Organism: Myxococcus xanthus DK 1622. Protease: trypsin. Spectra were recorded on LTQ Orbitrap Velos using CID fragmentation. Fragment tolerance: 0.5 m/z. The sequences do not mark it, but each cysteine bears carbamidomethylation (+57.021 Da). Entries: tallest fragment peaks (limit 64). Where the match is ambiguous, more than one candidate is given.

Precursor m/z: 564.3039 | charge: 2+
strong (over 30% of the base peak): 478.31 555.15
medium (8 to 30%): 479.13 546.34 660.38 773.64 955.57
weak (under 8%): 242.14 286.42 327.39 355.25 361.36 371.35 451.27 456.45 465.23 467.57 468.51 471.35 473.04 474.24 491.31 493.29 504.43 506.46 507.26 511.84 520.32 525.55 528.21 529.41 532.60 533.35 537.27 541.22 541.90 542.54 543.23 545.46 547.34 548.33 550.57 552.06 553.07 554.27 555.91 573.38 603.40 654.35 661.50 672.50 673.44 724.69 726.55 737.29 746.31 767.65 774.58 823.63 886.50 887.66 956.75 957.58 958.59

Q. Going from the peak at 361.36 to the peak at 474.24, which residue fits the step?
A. The spacing comes out at 112.88. That corresponds to leucine or isoleucine (L/I), residue mass 113.08.

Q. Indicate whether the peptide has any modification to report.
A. None to report.

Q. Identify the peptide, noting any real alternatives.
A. ATPGEVVIGER [0.99]

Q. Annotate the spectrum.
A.
* 361.36 = y3 +GER
* 474.24 = y4 +I
* 573.38 = y5 +V
* 672.50 = y6 +V
* 955.57 = y9 +PGE
* 478.31 = y9^2
* 327.39 = b4
* 767.65 = b8
* 242.14 = a3
* 673.44 = y6 13C
* 956.75 = y9 13C

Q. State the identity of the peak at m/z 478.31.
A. The ion y9^2 accounts for m/z 478.31: the last 9 residues (PGEVVIGER), charge 2+.

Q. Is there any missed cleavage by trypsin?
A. No site was missed.

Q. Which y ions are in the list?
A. y3, y4, y5, y6 and y9.